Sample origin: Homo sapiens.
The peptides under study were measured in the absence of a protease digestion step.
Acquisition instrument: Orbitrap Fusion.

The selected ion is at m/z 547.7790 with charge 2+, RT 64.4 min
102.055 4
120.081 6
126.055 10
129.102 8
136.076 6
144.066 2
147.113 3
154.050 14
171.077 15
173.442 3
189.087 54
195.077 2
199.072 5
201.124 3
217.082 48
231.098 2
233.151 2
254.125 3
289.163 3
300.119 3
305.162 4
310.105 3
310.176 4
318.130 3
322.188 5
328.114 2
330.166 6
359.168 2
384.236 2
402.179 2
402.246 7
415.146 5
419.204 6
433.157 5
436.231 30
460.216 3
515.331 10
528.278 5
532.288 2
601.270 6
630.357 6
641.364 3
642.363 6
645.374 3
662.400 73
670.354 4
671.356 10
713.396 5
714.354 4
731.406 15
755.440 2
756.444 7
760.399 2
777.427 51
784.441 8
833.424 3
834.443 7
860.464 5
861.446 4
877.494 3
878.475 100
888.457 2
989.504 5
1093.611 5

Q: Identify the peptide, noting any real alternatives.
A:
1) SETDLLNRF: 0.99

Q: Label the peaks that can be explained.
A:
y2	322.188
y3	436.231
y5	662.400
y6	777.427
y7	878.475
b2	217.082
b3	318.130
b4	433.157
y2-NH3	305.162
y3-NH3	419.204
y4-NH3	532.288
y5-NH3	645.374
y6-NH3	760.399
y7-H2O	860.464
y7-NH3	861.446
y8-H2O	989.504
b2-H2O	199.072
b3-H2O	300.119
b4-H2O	415.146
a2	189.087
internal ET	231.098
internal TDL	330.166
internal LNR	384.236
immonium E	102.055
immonium F	120.081

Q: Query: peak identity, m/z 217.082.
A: mz=217.082; ion=b2; description=the first 2 residues (SE), charge 1+

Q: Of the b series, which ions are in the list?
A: b2, b3 and b4.